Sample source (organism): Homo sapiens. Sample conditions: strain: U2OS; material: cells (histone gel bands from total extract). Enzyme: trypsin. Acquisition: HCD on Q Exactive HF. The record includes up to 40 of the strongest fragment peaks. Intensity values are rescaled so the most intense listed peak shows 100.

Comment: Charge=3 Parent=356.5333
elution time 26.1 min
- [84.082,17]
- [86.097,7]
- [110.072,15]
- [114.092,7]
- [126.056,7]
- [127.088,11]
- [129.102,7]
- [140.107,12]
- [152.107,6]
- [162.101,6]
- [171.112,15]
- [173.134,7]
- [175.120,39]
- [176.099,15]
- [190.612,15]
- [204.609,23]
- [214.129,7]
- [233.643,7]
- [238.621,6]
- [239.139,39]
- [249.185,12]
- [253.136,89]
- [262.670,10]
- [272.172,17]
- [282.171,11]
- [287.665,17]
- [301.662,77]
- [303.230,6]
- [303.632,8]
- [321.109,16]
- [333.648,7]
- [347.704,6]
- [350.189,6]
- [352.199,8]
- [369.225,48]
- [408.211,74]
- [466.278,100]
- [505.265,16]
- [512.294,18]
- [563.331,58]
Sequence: GRHGPPPPPR
Match confidence: very high
Other contenders: none close
Modifications: none | Theoretical neutral mass: 1066.5784 Da | Protein's organism: Homo sapiens
Peak identities: {"110.072": "immonium H", "175.120": "y1", "176.099": "b3(2+)", "204.609": "b4(2+)", "214.129": "b2", "233.643": "y4(2+)", "253.136": "b5(2+)", "272.172": "y2", "282.171": "y5(2+)", "301.662": "b6(2+)", "350.189": "b7(2+)", "352.199": "y3-17", "369.225": "y3", "408.211": "b4", "466.278": "y4", "505.265": "b5", "563.331": "y5"}